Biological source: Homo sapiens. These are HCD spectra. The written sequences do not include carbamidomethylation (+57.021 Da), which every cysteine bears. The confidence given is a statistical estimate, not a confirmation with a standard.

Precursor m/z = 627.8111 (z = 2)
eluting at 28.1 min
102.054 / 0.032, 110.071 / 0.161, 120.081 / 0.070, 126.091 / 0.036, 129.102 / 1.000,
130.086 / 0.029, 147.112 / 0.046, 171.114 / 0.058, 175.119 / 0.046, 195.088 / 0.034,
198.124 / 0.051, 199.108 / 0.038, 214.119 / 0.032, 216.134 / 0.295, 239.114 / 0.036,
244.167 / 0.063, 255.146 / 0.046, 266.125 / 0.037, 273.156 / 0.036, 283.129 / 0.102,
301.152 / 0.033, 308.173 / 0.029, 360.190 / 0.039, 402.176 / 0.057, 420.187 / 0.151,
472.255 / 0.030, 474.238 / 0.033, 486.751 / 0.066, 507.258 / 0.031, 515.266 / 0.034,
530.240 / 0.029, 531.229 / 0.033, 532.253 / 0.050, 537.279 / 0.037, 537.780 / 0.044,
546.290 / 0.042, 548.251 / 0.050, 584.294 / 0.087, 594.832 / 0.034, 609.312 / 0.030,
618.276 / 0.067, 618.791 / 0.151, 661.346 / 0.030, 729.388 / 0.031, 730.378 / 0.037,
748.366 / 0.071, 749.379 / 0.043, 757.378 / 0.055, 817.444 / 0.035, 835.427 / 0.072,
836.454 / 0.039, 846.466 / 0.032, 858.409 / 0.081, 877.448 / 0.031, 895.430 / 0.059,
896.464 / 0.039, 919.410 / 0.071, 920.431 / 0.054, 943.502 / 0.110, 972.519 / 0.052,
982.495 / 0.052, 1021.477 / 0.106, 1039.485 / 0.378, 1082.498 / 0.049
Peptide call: SKGSFSIQHTY (prob. 99%)
Modified residues: none
Monoisotopic mass: 1253.6041 Da
Mass error: +2.9 ppm
Intensity explained: 44%
Bond coverage: 9 of 10
Protein match: Semenogelin-2 (SEMG2, Q02383)
Measured neutral mass: 1253.608 Da
Peaks accounted for: y9+ at 1039.485, b2+ at 216.134, immonium H at 110.071, y3+ at 420.187, y9-H2O+ at 1021.477, y2+ at 283.129, y10++ at 584.294, b8+ at 835.427, y6+ at 748.366, immonium F at 120.081, b9++ at 486.751, y7+ at 895.430, y3-H2O+ at 402.176, b2-H2O+ at 198.124, y4+ at 548.251, b3-H2O+ at 255.146, b10++ 13C at 537.780, b4+ at 360.190, b2-NH3+ at 199.108, internal QH at 266.125, b10++ at 537.279, b3+ at 273.156, internal HT at 239.114, y4-NH3+ at 531.229, b5+ at 507.258, y4-H2O+ at 530.240